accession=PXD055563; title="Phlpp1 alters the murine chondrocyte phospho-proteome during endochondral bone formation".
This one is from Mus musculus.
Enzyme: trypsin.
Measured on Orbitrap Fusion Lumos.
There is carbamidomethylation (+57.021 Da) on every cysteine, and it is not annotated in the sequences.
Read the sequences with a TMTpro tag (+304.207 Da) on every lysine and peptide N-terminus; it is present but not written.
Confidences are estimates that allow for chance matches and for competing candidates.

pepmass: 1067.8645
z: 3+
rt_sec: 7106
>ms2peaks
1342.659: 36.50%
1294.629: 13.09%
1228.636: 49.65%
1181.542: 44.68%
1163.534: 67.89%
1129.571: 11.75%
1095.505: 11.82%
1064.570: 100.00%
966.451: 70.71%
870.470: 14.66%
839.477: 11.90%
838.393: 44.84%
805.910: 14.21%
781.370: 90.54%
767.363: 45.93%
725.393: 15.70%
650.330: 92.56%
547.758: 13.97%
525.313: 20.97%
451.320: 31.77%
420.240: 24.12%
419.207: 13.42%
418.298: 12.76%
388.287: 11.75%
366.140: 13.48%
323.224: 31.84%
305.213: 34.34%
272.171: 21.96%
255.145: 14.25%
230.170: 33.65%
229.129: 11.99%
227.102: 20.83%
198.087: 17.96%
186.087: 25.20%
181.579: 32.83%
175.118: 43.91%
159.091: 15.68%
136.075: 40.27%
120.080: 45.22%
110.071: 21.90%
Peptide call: DTEMGQQSLLFQIDYPEIAEGIM(+15.99)PR (prob. 90%)
Formula: C134[13C]7H222N32[15N]2O46S2 | Monoisotopic mass: 3200.5694 Da | Error: +0.7 ppm | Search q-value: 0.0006 | Source protein: Splicing factor 3A subunit 2 (Sf3a2, Q62203) | Taxon: Mus musculus | Neutral mass: 3200.572 Da
Peaks accounted for: y(1) = 175.118, y(2) = 272.171, y(3) = 419.207, b(1) = 420.240, b(3) = 650.330, b(4) = 781.370, b(5) = 838.393, b(6) = 966.451, b(8) = 1181.542, b(9) = 1294.629, y(2)-NH3 = 255.145, y(5)-CH4SO = 525.313, y(7)-CH4SO = 725.393, y(10)-CH4SO = 1064.570, y(12)-CH4SO = 1342.659, b(8)-H2O = 1163.534, int. GQ = 186.087, int. PE = 227.102, imm(F) = 120.080, imm(Y) = 136.075, whole tag = 305.213